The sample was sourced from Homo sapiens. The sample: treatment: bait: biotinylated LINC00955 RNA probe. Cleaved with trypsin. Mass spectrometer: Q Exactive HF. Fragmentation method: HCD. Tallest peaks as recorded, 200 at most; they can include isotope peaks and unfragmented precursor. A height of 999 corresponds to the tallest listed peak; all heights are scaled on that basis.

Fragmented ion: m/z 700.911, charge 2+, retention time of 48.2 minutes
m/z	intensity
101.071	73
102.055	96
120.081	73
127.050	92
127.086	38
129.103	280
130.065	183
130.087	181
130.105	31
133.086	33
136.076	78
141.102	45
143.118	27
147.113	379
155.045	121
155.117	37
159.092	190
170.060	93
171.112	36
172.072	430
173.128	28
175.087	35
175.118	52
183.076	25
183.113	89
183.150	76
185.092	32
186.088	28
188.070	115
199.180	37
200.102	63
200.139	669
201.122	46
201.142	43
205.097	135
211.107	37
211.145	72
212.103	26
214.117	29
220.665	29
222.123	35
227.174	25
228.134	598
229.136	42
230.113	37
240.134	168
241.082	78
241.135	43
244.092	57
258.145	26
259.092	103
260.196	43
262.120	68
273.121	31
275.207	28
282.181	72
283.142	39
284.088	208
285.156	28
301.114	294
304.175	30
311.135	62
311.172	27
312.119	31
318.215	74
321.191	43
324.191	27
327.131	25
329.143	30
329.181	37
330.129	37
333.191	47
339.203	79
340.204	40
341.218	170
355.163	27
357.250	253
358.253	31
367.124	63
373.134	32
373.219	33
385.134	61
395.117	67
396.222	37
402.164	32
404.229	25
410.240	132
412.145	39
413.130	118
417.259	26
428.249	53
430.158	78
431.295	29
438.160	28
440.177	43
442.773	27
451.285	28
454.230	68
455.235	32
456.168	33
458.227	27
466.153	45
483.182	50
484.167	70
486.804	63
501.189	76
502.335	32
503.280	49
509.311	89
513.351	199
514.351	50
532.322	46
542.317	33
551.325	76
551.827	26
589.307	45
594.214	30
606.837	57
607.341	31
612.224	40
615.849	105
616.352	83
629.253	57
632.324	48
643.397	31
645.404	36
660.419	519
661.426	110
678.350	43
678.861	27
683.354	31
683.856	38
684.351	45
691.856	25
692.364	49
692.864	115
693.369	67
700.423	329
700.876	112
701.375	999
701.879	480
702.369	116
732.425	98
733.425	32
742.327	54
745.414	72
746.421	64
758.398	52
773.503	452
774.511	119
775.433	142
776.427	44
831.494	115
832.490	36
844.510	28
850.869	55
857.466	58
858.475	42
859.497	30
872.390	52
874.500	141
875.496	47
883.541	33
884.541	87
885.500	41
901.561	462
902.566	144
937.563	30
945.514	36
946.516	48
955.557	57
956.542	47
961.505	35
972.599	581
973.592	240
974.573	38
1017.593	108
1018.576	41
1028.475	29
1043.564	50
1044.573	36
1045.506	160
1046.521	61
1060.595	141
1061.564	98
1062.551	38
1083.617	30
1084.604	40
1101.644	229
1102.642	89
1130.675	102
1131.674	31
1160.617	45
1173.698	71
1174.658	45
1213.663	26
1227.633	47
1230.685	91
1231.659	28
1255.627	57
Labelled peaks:
147.113	y1 +K
318.215	y2 +K[+43.0058]
431.295	y3 +L
502.335	y4 +A
775.433	y7 +GTD
874.500	y8 +V
1060.595	y10 +SV
1173.698	y11 +L
228.134	b2 +NI
341.218	b3 +L
428.249	b4 +S
1083.617	b11
129.103	y1-H2O
130.087	y1-NH3
758.398	y7-NH3
857.466	y8-NH3
955.557	y9-H2O
956.542	y9-NH3
1043.564	y10-NH3
211.107	b2-NH3
324.191	b3-NH3
410.240	b4-H2O
509.311	b5-H2O
200.139	a2
240.134	internal VGT-H2O
258.145	internal VGT
130.105	y1-H2O isotope
201.142	a2 isotope
229.136	b2 isotope
241.135	internal VGT-H2O isotope
858.475	y8-NH3 isotope
875.496	y8 isotope
1044.573	y10-NH3 isotope
ID: NILSVVGTDALK[+43.0058]K
Match probability: 90%
PTMs: carbamylation on K12
Molecular formula: C61H109N17O20
Monoisotopic mass: 1399.8035 Da
Intensity explained: 22%
Protein: U4/U6 small nuclear ribonucleoprotein Prp4 (PRPF4, O43172)
Protein positions: 135-147
Protein's organism: Homo sapiens
Neutral mass: 1399.807 Da